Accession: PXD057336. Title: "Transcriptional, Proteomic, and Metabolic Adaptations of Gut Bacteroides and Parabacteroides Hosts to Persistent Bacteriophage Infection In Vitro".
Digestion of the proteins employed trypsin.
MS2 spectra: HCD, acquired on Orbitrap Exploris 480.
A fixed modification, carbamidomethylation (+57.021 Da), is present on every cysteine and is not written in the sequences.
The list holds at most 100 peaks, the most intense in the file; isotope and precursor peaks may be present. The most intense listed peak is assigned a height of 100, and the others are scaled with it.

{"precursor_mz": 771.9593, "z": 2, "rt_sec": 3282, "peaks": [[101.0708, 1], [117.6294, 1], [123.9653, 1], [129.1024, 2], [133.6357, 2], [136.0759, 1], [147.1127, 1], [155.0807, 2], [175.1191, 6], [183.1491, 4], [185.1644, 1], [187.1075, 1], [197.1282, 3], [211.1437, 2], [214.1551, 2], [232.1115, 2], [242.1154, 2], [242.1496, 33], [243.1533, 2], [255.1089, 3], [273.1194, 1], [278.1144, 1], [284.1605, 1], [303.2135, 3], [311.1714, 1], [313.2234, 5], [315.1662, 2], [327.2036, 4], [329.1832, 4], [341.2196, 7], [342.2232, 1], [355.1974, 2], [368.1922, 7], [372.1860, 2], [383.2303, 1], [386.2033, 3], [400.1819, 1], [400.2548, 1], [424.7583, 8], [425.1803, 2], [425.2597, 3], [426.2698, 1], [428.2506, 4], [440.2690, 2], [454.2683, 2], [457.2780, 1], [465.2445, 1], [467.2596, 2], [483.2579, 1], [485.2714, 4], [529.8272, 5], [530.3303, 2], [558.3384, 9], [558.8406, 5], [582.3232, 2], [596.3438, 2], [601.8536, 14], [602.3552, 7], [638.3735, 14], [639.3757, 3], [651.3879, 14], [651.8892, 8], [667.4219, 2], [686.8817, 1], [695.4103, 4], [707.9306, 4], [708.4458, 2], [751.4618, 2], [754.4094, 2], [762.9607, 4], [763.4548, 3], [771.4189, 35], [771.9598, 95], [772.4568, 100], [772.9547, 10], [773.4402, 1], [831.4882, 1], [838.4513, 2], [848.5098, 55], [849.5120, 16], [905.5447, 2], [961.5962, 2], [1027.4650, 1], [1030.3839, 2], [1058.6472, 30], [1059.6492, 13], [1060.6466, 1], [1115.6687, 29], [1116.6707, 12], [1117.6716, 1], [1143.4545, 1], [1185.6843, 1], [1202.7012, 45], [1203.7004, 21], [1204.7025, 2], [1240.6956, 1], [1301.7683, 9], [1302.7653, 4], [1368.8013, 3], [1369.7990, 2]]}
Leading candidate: GAIVSGPIPLPTHKR, 99%
Calculated monoisotopic mass: 1541.9042 Da
Matched intensity: 86%
Bond coverage: 12 of 14
Residues whose order the peaks leave open: G1-A2, P11-T12
Annotated peaks: 175.1191 y1, 303.2135 y2, 440.2690 y3, 638.3735 y5, 751.4618 y6, 848.5098 y7, 424.7583 y7^2, 961.5962 y8, 1058.6472 y9, 529.8272 y9^2, 1115.6687 y10, 558.3384 y10^2, 1202.7012 y11, 601.8536 y11^2, 1301.7683 y12, 651.3879 y12^2, 707.9306 y13^2, 242.1496 b3, 341.2196 b4, 428.2506 b5, 485.2714 b6, 582.3232 b7, 695.4103 b8, 905.5447 b10, 1240.6956 b13, 1368.8013 b14, 831.4882 y7-NH3, 1185.6843 y11-NH3, 467.2596 b6-H2O, 101.0708 a2, 214.1551 a3, 313.2234 a4, 400.2548 a5, 457.2780 a6, 762.9607 p-H2O^2, 771.9598 p^2, 155.0807 internal-GP, 183.1491 internal-PI-CO, 187.1075 internal-VS, 211.1437 internal-PI, 242.1154 internal-SGP, 355.1974 internal-SGPI, 243.1533 b3 iso1, 342.2232 b4 iso1, 425.2597 y7^2 iso1, 530.3303 y9^2 iso1, 558.8406 y10^2 iso1, 602.3552 y11^2 iso1, 639.3757 y5 iso1, 651.8892 y12^2 iso1, 772.4568 p^2 iso1, 772.9547 p^2 iso2, 849.5120 y7 iso1, 1059.6492 y9 iso1, 1060.6466 y9 iso2, 1116.6707 y10 iso1, 1117.6716 y10 iso2, 1203.7004 y11 iso1, 1204.7025 y11 iso2, 1302.7653 y12 iso1, 1369.7990 b14 iso1